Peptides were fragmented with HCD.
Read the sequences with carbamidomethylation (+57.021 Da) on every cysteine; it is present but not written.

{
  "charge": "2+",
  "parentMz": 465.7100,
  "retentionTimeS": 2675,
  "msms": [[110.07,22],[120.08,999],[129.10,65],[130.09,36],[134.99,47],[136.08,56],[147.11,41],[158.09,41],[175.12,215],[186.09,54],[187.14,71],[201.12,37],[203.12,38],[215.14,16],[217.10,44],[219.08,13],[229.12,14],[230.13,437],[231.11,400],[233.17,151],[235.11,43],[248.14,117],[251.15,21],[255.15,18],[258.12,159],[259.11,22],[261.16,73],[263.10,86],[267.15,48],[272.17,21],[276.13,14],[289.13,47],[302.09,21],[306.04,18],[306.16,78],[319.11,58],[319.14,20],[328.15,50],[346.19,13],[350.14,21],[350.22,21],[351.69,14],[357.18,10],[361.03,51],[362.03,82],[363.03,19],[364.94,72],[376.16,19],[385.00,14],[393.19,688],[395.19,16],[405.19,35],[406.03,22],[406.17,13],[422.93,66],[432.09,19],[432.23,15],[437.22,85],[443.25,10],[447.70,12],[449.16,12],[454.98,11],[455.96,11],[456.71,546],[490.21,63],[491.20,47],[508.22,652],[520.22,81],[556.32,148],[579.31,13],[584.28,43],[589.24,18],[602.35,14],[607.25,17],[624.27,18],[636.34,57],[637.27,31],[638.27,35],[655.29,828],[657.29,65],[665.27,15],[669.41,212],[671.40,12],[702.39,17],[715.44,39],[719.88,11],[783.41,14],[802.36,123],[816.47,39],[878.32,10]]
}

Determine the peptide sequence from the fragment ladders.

Precursor at m/z 465.7100 and 2+, hence neutral mass 929.405 Da.

We read the y series from the C-terminus, starting from water plus a proton (19.018):
y1 175.12: +156.10 = R
y2 306.16: +131.04 = M
y3 393.19: +87.03 = S
y4 508.22: +115.03 = D
y5 655.29: +147.07 = F
y6 802.36: +147.07 = F
Spacing between the final y ion and MH+: 128.05 = Q

The spectrum matches QFFDSMR, whose calculated mass is 929.407 Da.

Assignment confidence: 90%
Assignments:
ion	m/z
y1 +R	175.12
y2 +M	306.16
y3 +S	393.19
y4 +D	508.22
y5 +F	655.29
y5++	328.15
y6 +F	802.36
b2 +QF	276.13
y1-NH3	158.09
y2-NH3	289.13
y3-NH3	376.16
y4-H2O	490.21
y5-NH3	638.27
y5-H2O++	319.14
b2-H2O	258.12
b2-NH3	259.11
b3-H2O	405.19
b3-NH3	406.17
b4-H2O	520.22
b5-H2O	607.25
a2	248.14
precursor-H2O++	456.71
internal-SM	219.08
internal-FD-CO	235.11
internal-FD	263.10
internal-FDS	350.14
imm(F)	120.08